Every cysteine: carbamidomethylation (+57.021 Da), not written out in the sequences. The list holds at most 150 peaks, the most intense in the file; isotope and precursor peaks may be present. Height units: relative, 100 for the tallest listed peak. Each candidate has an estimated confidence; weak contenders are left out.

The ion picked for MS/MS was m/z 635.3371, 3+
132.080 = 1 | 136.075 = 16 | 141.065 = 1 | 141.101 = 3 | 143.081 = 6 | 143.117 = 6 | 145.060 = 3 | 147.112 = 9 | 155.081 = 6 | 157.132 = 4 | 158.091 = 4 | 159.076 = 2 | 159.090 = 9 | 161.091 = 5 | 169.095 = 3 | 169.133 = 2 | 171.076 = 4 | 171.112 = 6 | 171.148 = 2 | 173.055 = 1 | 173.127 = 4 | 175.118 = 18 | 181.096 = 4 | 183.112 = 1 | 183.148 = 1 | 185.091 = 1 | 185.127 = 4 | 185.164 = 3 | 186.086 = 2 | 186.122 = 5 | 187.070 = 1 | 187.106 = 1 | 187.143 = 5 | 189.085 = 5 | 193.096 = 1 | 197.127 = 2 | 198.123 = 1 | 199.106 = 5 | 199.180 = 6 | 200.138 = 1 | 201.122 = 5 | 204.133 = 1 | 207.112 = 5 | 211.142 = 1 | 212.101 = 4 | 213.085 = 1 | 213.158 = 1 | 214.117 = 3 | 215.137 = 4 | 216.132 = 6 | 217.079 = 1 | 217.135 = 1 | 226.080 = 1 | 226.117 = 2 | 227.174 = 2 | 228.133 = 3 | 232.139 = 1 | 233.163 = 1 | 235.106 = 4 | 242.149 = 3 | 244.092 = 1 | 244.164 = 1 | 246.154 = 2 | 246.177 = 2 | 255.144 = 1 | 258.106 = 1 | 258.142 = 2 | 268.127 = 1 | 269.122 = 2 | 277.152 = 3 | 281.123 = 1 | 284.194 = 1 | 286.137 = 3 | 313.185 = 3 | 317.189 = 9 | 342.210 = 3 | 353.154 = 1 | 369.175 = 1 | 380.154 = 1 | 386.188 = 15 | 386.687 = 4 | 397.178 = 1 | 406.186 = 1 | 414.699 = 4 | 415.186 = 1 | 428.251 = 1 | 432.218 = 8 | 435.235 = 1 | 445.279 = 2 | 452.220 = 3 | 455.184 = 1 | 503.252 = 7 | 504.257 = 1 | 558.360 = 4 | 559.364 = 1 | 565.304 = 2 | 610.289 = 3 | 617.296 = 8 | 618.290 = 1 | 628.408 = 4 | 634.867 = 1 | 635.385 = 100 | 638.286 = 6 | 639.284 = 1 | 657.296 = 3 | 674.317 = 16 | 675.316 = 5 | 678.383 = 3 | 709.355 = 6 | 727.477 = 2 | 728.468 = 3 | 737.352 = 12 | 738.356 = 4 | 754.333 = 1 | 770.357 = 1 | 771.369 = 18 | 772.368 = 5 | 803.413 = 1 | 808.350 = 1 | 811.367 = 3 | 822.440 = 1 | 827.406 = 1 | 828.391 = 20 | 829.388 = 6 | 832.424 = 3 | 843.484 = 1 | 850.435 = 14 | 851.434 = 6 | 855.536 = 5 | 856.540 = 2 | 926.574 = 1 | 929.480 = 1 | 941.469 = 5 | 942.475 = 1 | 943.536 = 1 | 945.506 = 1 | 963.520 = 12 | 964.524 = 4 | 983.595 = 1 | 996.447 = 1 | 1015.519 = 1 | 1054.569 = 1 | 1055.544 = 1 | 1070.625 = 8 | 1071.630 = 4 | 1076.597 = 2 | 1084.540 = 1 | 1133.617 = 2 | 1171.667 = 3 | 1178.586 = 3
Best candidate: DGLTGGHVILLGPGNADAAR
ID confidence: confident, 99%
Mods: none
Chemical formula: C81H134N26O27
Monoisotopic mass: 1902.9912 Da
Share of listed intensity explained: 50%
From protein: 1-(5-phosphoribosyl)-5-[(5-phosphoribosylamino)methylideneamino]imidazole-4-carboxamideisomerase (PHATRDRAFT_50453, B7GE60)
Location: 64-83
Observed mass: 1902.989 Da
Order taken from the database: D1-G2, T4-H7
Peak assignments: 175.12 y1+; 246.15 y2+; 317.19 y3+; 432.22 y4+; 503.25 y5+; 617.30 y6+; 674.32 y7+; 771.37 y8+; 386.19 y8++; 828.39 y9+; 414.70 y9++; 941.47 y10+; 173.06 b2+; 286.14 b3+; 638.29 b7+; 737.35 b8+; 850.44 b9+; 963.52 b10+; 1076.60 b11+; 1133.62 b12+; 158.09 y1-NH3+; 415.19 y4-NH3+; 657.30 y7-NH3+; 811.37 y9-NH3+; 406.19 y9-NH3++; 268.13 b3-H2O+; 832.42 b9-H2O+; 945.51 b10-H2O+; 145.06 a2+; 258.14 a3+; 610.29 a7+; 709.36 a8+; 822.44 a9+; 141.07 internal TG-H2O; 143.08 internal AA; 143.12 internal GL-CO; 155.08 internal GP; 159.08 internal TG; 171.11 internal GL; 185.16 internal VI-CO; 186.09 internal NA; 187.07 internal AD; 187.14 internal LT-CO; 197.13 internal LT-H2O; 199.18 internal IL-CO; 212.10 internal GPG; 213.16 internal VI; 215.14 internal LT; 227.17 internal IL; 258.11 internal ADA; 269.12 internal PGN; 284.19 internal LLG; 353.15 internal TGGH; 455.18 internal PGNAD; 386.69 y8++ 13C; 504.26 y5+ 13C; 639.28 b7+ 13C; 675.32 y7+ 13C; 738.36 b8+ 13C; 772.37 y8+ 13C; 829.39 y9+ 13C; 851.43 b9+ 13C; 942.48 y10+ 13C; 964.52 b10+ 13C

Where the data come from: The sample originates from Phaeodactylum tricornutum. Experimental condition: material: cells. Digestion protease: trypsin. Run on Q Exactive Plus.